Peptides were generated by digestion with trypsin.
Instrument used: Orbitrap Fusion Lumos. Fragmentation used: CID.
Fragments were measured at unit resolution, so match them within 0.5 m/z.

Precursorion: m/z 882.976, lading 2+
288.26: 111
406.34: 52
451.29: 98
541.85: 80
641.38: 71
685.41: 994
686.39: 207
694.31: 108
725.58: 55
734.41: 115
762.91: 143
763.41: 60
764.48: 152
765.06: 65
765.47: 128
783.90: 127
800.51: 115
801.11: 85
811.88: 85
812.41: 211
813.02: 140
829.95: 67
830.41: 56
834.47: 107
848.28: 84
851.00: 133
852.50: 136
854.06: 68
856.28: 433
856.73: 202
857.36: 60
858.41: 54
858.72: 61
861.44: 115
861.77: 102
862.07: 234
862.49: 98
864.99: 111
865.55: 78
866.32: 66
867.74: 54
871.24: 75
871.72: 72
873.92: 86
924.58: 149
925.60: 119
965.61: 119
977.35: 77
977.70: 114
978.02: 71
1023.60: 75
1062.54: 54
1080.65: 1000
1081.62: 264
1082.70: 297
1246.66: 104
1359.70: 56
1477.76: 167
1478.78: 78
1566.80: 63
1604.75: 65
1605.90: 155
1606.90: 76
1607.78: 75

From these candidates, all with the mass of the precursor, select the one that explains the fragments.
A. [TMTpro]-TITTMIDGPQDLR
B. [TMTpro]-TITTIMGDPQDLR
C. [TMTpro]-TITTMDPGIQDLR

A; [TMTpro]-TITTMIDGPQDLR.

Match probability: 0.99
Peak labels:
* 288.26 = y2
* 685.41 = y6
* 800.51 = y7
* 1246.66 = y11
* 1359.70 = y12
* 406.34 = b1
* 852.50 = b5
* 965.61 = b6
* 1080.65 = b7
* 1477.76 = b11
* 834.47 = b5-H2O
* 1062.54 = b7-H2O
* 873.92 = p-H2O 2+
* 686.39 = y6 iso1
* 1081.62 = b7 iso1
* 1478.78 = b11 iso1